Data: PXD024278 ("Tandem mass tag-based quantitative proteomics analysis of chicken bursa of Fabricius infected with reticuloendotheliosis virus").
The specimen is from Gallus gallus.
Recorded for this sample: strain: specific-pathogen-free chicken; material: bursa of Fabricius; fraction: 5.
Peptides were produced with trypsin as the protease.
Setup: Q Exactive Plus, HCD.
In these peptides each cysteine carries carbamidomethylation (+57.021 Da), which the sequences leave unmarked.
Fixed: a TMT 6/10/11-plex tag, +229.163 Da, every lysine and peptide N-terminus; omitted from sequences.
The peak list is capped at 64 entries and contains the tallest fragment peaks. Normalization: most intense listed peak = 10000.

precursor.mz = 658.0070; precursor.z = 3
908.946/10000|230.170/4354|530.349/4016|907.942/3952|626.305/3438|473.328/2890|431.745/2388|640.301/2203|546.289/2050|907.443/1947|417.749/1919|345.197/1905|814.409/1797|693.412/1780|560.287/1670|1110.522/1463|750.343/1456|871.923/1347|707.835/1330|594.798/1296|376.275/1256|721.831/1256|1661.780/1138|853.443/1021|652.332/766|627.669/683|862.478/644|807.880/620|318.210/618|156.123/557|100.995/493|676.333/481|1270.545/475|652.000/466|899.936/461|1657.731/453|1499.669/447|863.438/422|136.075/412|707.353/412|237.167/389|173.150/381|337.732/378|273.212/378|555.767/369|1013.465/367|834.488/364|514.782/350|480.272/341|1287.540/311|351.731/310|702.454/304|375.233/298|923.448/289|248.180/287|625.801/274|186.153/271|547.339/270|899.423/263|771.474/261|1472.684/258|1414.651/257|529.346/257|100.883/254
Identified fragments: 230.170 is cleaved tag, 530.349 is y3, 473.328 is y2, 431.745 is b3 2+, 640.301 is b6 2+, 345.197 is b1, 814.409 is y9 2+, 693.412 is y4, 560.287 is b5 2+, 1110.522 is y7, 750.343 is b8 2+, 376.275 is y1, 721.831 is b7 2+, 853.443 is y5, 652.332 is precursor-NH3 3+, 862.478 is b3, 1270.545 is y8, 652.000 is precursor-H2O 3+, 1499.669 is b8, 136.075 is Imm-Y, 237.167 is y2 2+, 555.767 is y7 2+, 1013.465 is y6, 834.488 is a3, 480.272 is b4 2+, 351.731 is b2 2+, 702.454 is b2
Peptide: DKCPCCYGPK
Match confidence: secure
Modifications: only the fixed ones
Formula: C76[13C]12H141N18[15N]3O23S3
Precursor mass error: +0.3 ppm
Intensity explained: 48%
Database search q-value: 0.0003
From protein: Collagen alpha-3(VI) chain (COL6A3, P15989)
Location: 2390-2399
Residues whose order the peaks leave open: none